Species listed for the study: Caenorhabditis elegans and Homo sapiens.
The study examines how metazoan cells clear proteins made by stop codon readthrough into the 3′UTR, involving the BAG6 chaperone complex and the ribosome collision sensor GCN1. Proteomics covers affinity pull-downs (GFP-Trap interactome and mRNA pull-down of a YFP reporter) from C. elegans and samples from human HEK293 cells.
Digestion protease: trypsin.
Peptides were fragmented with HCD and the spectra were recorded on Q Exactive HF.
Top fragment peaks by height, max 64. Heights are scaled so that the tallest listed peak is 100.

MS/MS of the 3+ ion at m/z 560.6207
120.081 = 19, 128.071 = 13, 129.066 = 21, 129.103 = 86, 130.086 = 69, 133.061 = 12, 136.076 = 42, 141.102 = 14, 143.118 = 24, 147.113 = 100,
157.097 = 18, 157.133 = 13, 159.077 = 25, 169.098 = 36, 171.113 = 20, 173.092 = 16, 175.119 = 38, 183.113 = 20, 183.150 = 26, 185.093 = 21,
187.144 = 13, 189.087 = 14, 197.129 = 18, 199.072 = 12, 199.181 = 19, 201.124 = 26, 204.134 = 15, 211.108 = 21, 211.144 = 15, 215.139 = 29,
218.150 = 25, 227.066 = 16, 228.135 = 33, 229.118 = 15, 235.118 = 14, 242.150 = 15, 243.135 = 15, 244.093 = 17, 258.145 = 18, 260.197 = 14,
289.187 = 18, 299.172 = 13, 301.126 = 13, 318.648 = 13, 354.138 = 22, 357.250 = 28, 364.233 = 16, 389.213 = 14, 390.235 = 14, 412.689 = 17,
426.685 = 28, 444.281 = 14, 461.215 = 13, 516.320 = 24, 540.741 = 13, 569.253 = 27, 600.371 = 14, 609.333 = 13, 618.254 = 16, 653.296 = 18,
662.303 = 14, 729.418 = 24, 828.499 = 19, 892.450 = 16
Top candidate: TN(+0.98)HYTPHVEGVSPLK (fairly high)
Mods: deamidation on N2; Molecular formula: C75H114N20O24; Bond coverage: 10 of 14; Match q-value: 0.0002; Source protein: Putative H/ACA ribonucleoprotein complex subunit 4 (dkc-1, O17919); Precursor neutral mass: 1678.840 Da; Residues whose order the peaks leave open: T1-H3, Y4-T5, P6-H7
Interpreted peaks: y1 +K at 147.113; y2 +L at 260.197; y3 +P at 357.250; y4 +S at 444.281; y6 +GV at 600.371; y7 +E at 729.418; b3 +TN(+0.98)H at 354.138; b5 +YT at 618.254; b7²⁺ +PH at 426.685; b9²⁺ +VE at 540.741; b10²⁺ +G at 569.253; b12²⁺ +VS at 662.303; y1-H2O at 129.103; y1-NH3 at 130.086; b2-H2O at 199.072; b12-H2O²⁺ at 653.296; a2 at 189.087; immonium Y at 136.076